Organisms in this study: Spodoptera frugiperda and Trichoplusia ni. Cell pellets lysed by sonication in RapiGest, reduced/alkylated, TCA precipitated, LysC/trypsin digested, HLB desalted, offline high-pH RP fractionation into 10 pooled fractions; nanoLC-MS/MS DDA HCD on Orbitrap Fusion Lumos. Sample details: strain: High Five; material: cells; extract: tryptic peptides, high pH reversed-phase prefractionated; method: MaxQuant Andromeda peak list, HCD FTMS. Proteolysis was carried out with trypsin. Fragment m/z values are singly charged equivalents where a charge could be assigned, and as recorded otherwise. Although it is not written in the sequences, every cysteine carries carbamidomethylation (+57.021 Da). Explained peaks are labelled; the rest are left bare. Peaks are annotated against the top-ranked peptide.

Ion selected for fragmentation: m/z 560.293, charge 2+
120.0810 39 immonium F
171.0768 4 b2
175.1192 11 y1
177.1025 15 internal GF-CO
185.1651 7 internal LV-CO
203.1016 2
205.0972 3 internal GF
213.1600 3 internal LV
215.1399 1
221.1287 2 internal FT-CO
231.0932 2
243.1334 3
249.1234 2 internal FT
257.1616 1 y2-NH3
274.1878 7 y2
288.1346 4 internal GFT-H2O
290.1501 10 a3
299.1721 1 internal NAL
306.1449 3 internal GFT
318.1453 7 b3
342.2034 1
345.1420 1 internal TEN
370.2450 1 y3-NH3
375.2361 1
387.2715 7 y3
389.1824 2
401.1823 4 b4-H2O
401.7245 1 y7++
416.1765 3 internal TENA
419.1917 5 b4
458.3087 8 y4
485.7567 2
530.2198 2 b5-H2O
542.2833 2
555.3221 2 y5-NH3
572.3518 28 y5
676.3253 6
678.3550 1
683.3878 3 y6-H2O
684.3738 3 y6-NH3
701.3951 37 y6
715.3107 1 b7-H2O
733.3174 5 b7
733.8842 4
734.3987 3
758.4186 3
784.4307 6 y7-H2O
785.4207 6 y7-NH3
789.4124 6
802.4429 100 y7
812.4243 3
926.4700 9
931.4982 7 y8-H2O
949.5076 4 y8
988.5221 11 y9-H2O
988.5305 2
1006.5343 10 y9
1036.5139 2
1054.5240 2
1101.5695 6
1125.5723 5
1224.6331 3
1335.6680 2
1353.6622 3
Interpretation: (ac)-AGFTENALVR
Posterior probability: 99%
Share of listed intensity explained: 83%
Cleavages seen: 9 of 9
Protein match: Regulation of nuclear pre-mRNA domain-containing protein 1B (LOC113501343, A0A7E5WC95)
Position in protein: 2-11
Protein's organism: Trichoplusia ni
Order taken from the database: none